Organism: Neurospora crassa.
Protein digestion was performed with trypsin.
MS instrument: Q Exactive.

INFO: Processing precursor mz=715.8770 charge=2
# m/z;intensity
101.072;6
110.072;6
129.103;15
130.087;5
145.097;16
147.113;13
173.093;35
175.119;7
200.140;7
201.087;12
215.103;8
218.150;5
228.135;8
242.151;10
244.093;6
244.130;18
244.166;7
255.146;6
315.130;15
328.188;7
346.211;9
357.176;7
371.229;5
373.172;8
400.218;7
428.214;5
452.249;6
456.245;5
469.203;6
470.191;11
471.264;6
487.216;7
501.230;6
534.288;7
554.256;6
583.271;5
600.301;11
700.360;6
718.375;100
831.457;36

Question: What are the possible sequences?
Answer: TAAQ(deam)NIIPSSTGAAK (confidence 95%)

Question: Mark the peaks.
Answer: 147.113 [y1]; 218.150 [y2]; 346.211 [y4]; 534.288 [y6]; 718.375 [y8]; 831.457 [y9]; 173.093 [b2]; 244.130 [b3]; 373.172 [b4]; 487.216 [b5]; 600.301 [b6]; 129.103 [y1-H2O]; 130.087 [y1-NH3]; 200.140 [y2-H2O]; 700.360 [y8-H2O]; 469.203 [b5-H2O]; 470.191 [b5-NH3]; 583.271 [b6-NH3]; 145.097 [a2]; 201.087 [int. AQ(deam)]; 228.135 [int. NI]; 244.093 [int. Q(deam)N]; 315.130 [int. AQ(deam)N]; 357.176 [int. Q(deam)NI]; 428.214 [int. AQ(deam)NI]; 501.230 [int. PSSTGA]

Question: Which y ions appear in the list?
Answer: y1, y2, y4, y6, y8 and y9.

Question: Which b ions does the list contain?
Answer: b2, b3, b4, b5 and b6.

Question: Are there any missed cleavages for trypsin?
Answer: It has none.